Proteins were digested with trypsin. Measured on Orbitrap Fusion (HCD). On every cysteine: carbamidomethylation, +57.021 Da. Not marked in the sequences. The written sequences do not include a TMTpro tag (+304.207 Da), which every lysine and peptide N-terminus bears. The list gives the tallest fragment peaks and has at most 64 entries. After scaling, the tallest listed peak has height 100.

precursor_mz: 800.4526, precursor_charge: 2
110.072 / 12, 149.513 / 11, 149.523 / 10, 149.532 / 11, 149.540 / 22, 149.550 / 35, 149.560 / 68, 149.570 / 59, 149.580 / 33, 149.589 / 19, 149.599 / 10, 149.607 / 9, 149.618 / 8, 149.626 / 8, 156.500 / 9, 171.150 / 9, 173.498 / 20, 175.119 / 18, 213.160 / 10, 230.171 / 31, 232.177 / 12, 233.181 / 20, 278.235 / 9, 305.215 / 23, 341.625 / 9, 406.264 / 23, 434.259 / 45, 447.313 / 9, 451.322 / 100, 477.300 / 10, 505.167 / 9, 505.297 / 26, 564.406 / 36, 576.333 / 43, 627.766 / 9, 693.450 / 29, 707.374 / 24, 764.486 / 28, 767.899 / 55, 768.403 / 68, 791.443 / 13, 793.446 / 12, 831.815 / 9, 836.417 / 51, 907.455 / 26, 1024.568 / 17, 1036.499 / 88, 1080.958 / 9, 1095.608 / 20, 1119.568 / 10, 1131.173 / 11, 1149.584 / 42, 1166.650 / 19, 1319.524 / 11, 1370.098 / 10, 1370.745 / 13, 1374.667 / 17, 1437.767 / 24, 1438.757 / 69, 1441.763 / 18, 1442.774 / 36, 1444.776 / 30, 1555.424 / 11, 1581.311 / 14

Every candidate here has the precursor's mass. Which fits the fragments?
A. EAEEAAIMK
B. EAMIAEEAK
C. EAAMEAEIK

(C)
A count of matched b and y ions gives 6 for A, 6 for B and 15 for C.

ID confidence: 99%
Interpreted peaks:
cleaved tag: 305.215
a1: 406.264
b1: 434.259
y1: 451.322
a2: 477.300
b2: 505.297
y2: 564.406
b3: 576.333
y3: 693.450
b4: 707.374
y4: 764.486
p-H2O++: 791.443
b5: 836.417
b6: 907.455
y6: 1024.568
b7: 1036.499
y7: 1095.608
b8: 1149.584
y8: 1166.650